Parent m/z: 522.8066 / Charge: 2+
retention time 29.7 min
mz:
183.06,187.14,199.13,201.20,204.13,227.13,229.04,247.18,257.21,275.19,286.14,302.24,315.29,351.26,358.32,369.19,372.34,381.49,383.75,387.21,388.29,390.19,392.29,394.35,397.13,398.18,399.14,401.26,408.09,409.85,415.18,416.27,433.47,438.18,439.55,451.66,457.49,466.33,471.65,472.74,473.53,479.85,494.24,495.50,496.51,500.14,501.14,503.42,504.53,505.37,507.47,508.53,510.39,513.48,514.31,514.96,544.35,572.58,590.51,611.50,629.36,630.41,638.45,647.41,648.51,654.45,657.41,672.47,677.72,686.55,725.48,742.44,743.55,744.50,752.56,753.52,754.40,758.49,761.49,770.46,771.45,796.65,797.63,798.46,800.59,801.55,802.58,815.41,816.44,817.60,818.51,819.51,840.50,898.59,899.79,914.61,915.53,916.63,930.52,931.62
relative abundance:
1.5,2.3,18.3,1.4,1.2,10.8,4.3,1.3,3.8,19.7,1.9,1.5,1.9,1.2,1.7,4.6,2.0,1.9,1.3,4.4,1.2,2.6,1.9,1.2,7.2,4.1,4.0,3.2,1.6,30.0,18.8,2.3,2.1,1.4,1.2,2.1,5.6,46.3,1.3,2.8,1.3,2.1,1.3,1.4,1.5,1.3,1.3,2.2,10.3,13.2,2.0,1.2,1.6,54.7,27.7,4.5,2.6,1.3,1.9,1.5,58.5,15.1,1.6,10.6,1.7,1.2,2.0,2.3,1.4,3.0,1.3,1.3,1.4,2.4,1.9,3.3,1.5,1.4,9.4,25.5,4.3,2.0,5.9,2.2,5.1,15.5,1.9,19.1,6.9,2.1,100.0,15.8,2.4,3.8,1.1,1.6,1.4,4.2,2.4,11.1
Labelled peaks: 199.13 = a2, 227.13 = b2, 257.21 = y2-18, 275.19 = y2, 390.19 = y3, 409.85 = y8(2+), 466.33 = y9(2+), 503.42 = y4, 513.48 = parent-18(2+), 629.36 = y6-18, 647.41 = y6, 648.51 = y6+i, 744.50 = y7-17, 753.52 = b8-17, 754.40 = b8-17+i, 761.49 = y7, 770.46 = b8, 771.45 = b8+i, 801.55 = y8-17, 802.58 = y8-17+i, 818.51 = y8, 819.51 = y8+i, 898.59 = b9, 931.62 = y9
Ranking:
1. ILGNGSLDKK (prob. 0.99)
Chemical formula: C45H81N13O15
Theoretical neutral mass: 1043.5975 Da
Matched intensity: 63%
Bond coverage: 8 of 9
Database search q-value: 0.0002
Observed mass: 1043.599 Da
Order not fixed by the main ion series: G5-S6

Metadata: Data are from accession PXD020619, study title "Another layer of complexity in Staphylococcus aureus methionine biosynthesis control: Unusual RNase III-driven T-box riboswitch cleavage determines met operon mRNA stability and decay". Taxonomy: Staphylococcus aureus subsp. aureus str. Newman. The peptides come from proteins digested with trypsin. The experiment used CID for fragmentation. MS2 resolution: low (0.5 m/z tolerance).